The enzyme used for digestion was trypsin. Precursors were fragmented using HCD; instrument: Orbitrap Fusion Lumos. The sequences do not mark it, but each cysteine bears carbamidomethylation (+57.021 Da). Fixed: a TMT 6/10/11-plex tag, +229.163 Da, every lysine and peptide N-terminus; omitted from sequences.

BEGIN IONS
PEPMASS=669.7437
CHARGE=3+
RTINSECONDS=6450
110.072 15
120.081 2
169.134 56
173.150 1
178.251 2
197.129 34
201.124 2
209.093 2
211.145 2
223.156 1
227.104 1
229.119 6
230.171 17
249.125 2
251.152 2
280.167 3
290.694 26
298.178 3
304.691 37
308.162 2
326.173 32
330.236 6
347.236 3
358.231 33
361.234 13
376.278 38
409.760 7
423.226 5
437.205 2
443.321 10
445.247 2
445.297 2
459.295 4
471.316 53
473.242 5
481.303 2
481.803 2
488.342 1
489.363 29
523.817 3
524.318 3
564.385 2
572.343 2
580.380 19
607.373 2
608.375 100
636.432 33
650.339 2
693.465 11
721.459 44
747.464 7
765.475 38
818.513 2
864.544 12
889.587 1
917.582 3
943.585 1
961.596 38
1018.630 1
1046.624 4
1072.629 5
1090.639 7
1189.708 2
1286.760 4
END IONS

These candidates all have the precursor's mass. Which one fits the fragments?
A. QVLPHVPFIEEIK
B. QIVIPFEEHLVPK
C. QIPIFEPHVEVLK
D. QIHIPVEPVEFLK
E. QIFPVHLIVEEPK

Answer: D
Matched b and y ion counts: 3 for A, 3 for B, 4 for C, 23 for D and 3 for E.

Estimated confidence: confident, 99%
Annotation: imm. H at 110.072; imm. F at 120.081; internal-PV-28 at 169.134; internal-PV at 197.129; internal-VE-28 at 201.124; internal-EP-18 at 209.093; internal-IP at 211.145; internal-IH-28 at 223.156; internal-EP at 227.104; internal-VE at 229.119; whole tag at 230.171; internal-IH at 251.152; b3^2 at 304.691; internal-PVE-18 at 308.162; internal-PVE at 326.173; a1 at 330.236; b1 at 358.231; b4^2 at 361.234; y1 at 376.278; b5^2 at 409.760; internal-PVEP at 423.226; a2 at 443.321; b6^2 at 459.295; b2 at 471.316; internal-PVEF at 473.242; y6^2 at 481.303; y6^2 M+1 at 481.803; y2 at 489.363; b7^2 at 523.817; b7^2 M+1 at 524.318; b8^2 at 572.343; a3 at 580.380; b3 at 608.375; y3 at 636.432; a4 at 693.465; b4 at 721.459; y4-18 at 747.464; y4 at 765.475; b5 at 818.513; y5 at 864.544; a6 at 889.587; b6 at 917.582; y6-18 at 943.585; y6 at 961.596; a7 at 1018.630; b7 at 1046.624; y7-18 at 1072.629; y7 at 1090.639; y8 at 1189.708; y9 at 1286.760